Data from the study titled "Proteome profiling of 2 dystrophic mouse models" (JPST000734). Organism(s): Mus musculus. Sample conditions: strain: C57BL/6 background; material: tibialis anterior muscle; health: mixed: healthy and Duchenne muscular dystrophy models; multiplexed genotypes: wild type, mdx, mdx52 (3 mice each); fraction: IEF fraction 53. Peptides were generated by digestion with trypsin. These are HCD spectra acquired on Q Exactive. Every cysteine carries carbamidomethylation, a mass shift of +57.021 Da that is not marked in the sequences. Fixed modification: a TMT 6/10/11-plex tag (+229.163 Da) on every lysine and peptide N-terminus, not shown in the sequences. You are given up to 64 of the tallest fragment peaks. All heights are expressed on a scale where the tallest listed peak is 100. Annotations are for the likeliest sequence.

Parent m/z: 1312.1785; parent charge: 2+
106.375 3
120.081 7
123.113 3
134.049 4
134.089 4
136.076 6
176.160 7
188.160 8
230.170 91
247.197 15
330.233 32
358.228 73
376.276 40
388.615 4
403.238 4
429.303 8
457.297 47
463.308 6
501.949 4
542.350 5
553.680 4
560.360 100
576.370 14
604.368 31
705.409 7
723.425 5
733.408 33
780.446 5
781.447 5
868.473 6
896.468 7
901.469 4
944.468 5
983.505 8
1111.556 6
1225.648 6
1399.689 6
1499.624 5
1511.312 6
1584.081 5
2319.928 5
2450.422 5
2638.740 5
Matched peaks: y3 (560.360) | tag ion (230.170) | b1 (358.228) | b2 (457.297) | y1 (376.276) | b4 (733.408) | a1 (330.233) | b3 (604.368) | a3 (576.370) | b6 (983.505) | a2 (429.303) | y4-H2O (705.409) | immonium F (120.081) | b5 (896.468) | y2 (463.308) | b7 (1111.556) | a5 (868.473) | immonium Y (136.076) | y4 (723.425) | y3-H2O (542.350) | y5 (780.446)
Candidate: QVFEYSQISQFEQGYPSK
P(correct): 0.99
Elemental formula: C115[13C]8H181N25[15N]2O36; Explained intensity: 82%; Bonds covered: 12 of 17; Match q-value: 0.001; Observed mass: 2622.342 Da; Stretches of unproven order: I8-Q13